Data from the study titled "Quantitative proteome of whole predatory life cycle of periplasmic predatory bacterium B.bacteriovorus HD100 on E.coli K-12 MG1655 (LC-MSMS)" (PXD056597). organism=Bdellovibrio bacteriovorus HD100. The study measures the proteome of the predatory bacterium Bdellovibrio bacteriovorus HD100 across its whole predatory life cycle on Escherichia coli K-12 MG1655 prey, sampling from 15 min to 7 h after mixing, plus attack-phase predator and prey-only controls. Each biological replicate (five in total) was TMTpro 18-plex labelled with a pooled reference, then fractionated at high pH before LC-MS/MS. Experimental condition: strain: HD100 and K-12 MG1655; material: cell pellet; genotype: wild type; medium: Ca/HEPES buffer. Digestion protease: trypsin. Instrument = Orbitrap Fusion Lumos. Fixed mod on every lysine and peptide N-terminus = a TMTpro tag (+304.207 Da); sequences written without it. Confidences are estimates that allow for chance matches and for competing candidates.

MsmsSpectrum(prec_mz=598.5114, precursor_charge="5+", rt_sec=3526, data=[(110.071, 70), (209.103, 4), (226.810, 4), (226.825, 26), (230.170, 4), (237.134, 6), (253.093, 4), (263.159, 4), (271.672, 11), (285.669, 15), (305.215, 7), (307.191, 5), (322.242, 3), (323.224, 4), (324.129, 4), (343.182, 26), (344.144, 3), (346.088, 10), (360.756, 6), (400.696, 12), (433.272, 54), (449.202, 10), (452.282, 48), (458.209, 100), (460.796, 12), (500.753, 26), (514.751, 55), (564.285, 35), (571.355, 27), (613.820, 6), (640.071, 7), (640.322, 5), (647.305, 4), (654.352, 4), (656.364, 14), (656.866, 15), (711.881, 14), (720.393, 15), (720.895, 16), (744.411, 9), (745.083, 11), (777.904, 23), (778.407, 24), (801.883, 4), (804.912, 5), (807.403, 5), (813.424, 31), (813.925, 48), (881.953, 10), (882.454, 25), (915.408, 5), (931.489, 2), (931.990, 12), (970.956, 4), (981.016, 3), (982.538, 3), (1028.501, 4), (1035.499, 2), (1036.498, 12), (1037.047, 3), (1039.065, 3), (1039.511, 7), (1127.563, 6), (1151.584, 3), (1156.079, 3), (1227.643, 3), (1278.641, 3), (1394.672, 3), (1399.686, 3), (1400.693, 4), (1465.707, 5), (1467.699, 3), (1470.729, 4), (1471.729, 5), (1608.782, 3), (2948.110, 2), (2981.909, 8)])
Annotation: 360.756 y3^2+, 460.796 y5^2+, 656.364 y8^2+, 720.393 y9^2+, 777.904 y10^2+, 813.424 y11^2+, 881.953 y12^2+, 931.489 y13^2+, 981.016 y14^2+, 654.352 y14^3+, 1278.641 y19^2+, 433.272 b1, 285.669 b2^2+, 343.182 b3^2+, 400.696 b4^2+, 915.408 b5, 458.209 b5^2+, 1028.501 b6, 514.751 b6^2+, 1127.563 b7, 564.285 b7^2+, 613.820 b8^2+, 647.305 b14^3+, 452.282 y5-NH3^2+, 711.881 y9-NH3^2+, 804.912 y11-NH3^2+, 449.202 b5-H2O^2+, 209.103 HA internal, 237.134 VH internal, 253.093 HD internal, 324.129 HAD internal, 344.144 DDI internal, 346.088 DDD internal, 110.071 imm. H, 305.215 tag ion, 656.866 y8^2+ isotope, 720.895 y9^2+ isotope, 778.407 y10^2+ isotope, 813.925 y11^2+ isotope
Top hit: QHDDDIVVHADQFDEAELKR (prob. 99%)
Theoretical neutral mass: 2987.5234 Da
Precursor error: -0.9 ppm
Explained intensity: 73%
Cleavages seen: 15 of 19
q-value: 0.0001
Species: Bdellovibrio bacteriovorus
Neutral mass: 2987.521 Da
Order taken from the database: F13-D14, A16-E17, L18-R20